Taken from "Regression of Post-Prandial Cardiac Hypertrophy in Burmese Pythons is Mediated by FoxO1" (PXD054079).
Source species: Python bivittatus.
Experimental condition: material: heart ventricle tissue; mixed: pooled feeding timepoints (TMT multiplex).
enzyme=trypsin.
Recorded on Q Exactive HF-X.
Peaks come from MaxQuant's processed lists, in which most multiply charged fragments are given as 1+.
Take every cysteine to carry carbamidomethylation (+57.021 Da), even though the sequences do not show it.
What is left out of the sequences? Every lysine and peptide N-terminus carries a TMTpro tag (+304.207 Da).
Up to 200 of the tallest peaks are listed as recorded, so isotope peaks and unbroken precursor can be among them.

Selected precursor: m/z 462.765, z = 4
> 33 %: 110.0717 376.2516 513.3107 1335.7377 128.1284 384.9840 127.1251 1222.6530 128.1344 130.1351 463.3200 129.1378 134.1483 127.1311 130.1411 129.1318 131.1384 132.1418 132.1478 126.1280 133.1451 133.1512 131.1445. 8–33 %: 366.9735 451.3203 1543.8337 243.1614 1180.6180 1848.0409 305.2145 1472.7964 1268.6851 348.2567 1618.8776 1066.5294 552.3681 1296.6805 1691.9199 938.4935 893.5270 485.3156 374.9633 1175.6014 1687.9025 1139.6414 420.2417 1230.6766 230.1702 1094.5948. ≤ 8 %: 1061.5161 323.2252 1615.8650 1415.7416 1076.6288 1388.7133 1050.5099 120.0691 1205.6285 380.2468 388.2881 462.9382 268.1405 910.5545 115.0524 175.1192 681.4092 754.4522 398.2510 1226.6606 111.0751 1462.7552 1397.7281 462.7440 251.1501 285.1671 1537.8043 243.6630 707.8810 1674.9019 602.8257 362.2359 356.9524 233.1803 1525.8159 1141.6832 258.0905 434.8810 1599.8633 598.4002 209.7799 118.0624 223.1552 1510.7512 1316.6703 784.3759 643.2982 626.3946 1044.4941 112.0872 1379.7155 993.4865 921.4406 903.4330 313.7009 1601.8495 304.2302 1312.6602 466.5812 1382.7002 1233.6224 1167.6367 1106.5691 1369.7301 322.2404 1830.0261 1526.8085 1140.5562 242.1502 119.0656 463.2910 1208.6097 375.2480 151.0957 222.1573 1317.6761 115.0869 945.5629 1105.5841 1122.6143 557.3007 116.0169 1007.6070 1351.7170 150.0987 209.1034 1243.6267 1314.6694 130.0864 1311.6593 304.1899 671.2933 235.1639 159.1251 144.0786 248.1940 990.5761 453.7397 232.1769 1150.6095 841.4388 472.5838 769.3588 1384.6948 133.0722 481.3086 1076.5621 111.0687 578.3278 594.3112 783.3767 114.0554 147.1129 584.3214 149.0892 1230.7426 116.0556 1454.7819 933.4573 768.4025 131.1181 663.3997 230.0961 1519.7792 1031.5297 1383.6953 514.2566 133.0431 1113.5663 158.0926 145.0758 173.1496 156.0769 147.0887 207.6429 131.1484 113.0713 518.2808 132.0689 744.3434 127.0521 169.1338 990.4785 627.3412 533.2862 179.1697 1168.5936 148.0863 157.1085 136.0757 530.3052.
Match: AHLQRPCETK [99%]
Modified residues: only the fixed ones
Monoisotopic mass: 1847.0333 Da
Backbone bonds with an ion: 9 of 9
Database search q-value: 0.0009
Taxon: Python bivittatus
Order not fixed by the main ion series: none
Fragment ions: 110.0717 (immonium H) | 111.0751 (immonium H isotope) | 112.0872 (immonium R-17) | 126.1280 (reporter) | 127.1251 (reporter) | 127.1311 (reporter) | 128.1284 (reporter) | 128.1344 (reporter) | 129.1318 (reporter) | 129.1378 (reporter) | 130.1351 (reporter) | 130.1411 (reporter) | 131.1384 (reporter) | 131.1445 (reporter) | 131.1484 (reporter) | 132.1418 (reporter) | 132.1478 (reporter) | 133.0431 (immonium C(cam)) | 133.1451 (reporter) | 133.1512 (reporter) | 134.1483 (reporter) | 223.1552 (HL-28 internal) | 230.0961 (PC-28 internal) | 242.1502 (LQ internal) | 251.1501 (HL internal) | 258.0905 (PC internal) | 285.1671 (QR internal) | 304.1899 (b5^3) | 305.2145 (intact tag) | 313.7009 (b3^2) | 348.2567 (a1) | 376.2516 (b1) | 398.2510 (LQR internal) | 451.3203 (y1) | 466.5812 (b9^3) | 485.3156 (a2) | 513.3107 (b2) | 552.3681 (y2) | 584.3214 (b7^2) | 598.4002 (a3) | 602.8257 (y7-18^2) | 626.3946 (b3) | 663.3997 (y3-18) | 681.4092 (y3) | 754.4522 (b4) | 841.4388 (y4) | 893.5270 (b5-17) | 910.5545 (b5) | 938.4935 (y5) | 990.5761 (b6-17) | 1007.6070 (b6) | 1094.5948 (y6) | 1139.6414 (a7) | 1150.6095 (b7-17) | 1167.6367 (b7) | 1205.6285 (y7-17) | 1222.6530 (y7) | 1268.6851 (a8) | 1296.6805 (b8) | 1335.7377 (y8) | 1369.7301 (a9) | 1379.7155 (b9-18) | 1397.7281 (b9) | 1454.7819 (y9-18) | 1472.7964 (y9) | 1848.0409 (p)